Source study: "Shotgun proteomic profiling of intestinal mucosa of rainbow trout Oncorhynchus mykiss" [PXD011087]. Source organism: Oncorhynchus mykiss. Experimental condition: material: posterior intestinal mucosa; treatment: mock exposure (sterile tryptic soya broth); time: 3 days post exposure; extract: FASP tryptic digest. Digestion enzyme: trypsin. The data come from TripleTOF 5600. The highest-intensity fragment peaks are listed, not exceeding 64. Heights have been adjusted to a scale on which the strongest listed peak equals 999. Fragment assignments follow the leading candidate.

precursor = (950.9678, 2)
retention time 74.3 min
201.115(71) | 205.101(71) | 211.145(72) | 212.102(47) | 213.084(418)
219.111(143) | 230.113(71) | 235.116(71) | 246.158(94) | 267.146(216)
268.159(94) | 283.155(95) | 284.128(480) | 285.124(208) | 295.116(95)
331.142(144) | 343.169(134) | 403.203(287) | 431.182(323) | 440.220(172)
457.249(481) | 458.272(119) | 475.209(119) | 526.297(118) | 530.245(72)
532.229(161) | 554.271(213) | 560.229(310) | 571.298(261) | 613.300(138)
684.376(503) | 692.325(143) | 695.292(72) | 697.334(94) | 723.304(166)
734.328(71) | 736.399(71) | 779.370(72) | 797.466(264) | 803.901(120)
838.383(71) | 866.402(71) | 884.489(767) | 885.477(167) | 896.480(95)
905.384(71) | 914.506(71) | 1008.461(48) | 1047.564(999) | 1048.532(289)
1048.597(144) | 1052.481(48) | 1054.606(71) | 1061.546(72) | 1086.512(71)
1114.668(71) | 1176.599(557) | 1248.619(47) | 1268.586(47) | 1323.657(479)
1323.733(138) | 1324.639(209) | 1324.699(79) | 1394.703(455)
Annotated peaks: 246.158 = y2, 457.249 = y4, 571.298 = y5, 684.376 = y6, 797.466 = y7, 884.489 = y8, 1047.564 = y9, 1176.599 = y10, 1323.657 = y11, 1394.703 = y12, 803.901 = y14++, 343.169 = y3-NH3, 440.220 = y4-NH3, 554.271 = y5-NH3, 267.146 = a2, 212.102 = internal NP, 219.111 = internal AF
Leading candidate: FFPDAFEYSILNPNAR
ID confidence: 99%
Could also be: none
Molecular formula: C90H125N21O25; Precursor mass error: +2.9 ppm; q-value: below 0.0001; Observed mass: 1899.921 Da; Stretches of unproven order: P3-D4, P13-N14, A15-R16